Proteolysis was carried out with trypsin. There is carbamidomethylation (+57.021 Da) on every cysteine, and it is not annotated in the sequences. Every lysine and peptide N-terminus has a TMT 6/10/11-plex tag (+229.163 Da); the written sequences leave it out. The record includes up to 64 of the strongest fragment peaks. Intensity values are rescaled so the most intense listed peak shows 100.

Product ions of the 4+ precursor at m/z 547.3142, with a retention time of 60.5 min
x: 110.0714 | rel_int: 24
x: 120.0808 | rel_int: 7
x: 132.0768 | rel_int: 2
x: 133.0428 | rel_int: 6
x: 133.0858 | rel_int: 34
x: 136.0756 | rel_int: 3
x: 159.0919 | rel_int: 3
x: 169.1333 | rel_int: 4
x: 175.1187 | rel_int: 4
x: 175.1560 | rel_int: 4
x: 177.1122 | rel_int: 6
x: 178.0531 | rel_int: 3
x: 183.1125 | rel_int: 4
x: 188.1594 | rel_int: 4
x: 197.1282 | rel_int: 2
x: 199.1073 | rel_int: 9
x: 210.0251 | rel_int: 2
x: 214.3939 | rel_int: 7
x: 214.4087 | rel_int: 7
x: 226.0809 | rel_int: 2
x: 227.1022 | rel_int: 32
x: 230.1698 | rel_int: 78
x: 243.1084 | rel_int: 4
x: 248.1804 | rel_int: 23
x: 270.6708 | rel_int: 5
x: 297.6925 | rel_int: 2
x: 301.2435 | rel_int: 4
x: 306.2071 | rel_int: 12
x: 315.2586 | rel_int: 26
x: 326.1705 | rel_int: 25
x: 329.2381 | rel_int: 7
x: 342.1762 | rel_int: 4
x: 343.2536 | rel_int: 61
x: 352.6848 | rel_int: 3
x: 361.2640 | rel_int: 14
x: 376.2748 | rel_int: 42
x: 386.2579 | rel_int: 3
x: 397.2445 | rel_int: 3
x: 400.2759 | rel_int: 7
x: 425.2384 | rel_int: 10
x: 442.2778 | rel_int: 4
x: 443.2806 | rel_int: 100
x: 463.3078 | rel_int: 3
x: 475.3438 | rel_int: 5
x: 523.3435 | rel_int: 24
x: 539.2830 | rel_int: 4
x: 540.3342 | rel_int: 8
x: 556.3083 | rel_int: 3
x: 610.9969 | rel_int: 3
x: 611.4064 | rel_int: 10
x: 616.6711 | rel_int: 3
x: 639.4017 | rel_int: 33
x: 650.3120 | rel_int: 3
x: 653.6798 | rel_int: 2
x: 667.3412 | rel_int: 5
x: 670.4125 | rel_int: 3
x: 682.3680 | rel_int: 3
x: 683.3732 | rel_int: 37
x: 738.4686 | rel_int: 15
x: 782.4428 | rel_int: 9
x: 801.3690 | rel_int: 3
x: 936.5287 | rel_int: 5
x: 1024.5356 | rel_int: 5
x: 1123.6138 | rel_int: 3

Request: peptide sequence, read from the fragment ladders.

Precursor: m/z 547.3142; charge: 4+; neutral mass: 2185.228 Da.

y ions, from the C-terminus, starting at water plus a proton (19.018):
y1 376.2748: +357.2570 = K(+229.16)
y2 523.3435: +147.0687 = F
y3 683.3732: +160.0297 = C(+57.02)
y4 782.4428: +99.0696 = V
y6 1024.5356: +242.0928 = possibly N + Q (order not shown)
y7 1123.6138: +99.0782 = V
Between the last y ion and the whole peptide (MH+): 1062.62 = residues left unassigned

b ladder as read from the N-terminus, with a proton (1.007) as the base:
b1 329.2381: +328.2308 = V with the terminal +229.16
b2 443.2806: +114.0425 = N
b3 540.3342: +97.0536 = P
b4 639.4017: +99.0675 = V
b5 738.4686: +99.0669 = V

Joining the ladders at b 738.4686 and y 1123.6138: 325.16 = residues left unassigned

The steps fix VNPVV<gap 325.16>V<gap 242.0928>VCFK, where a mass stands for residues that they leave open.

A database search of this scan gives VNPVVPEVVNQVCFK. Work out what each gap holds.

Gap 325.16 -> PEV (325.164)
Gap 242.0928 -> NQ (242.102)
Its calculated mass is 2185.233 Da, and the precursor gives 2185.228.

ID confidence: 99%
Interpreted peaks: 120.0808 -> F immonium; 133.0428 -> C(cam) immonium; 230.1698 -> intact tag; 301.2435 -> a1; 326.1705 -> internal VPE; 329.2381 -> b1; 342.1762 -> internal VNQ; 376.2748 -> y1; 425.2384 -> internal VVPE; 443.2806 -> b2; 523.3435 -> y2; 539.2830 -> internal PEVVN; 540.3342 -> b3; 611.4064 -> a4; 639.4017 -> b4; 667.3412 -> internal PEVVNQ; 683.3732 -> y3; 738.4686 -> b5; 782.4428 -> y4; 1024.5356 -> y6; 1123.6138 -> y7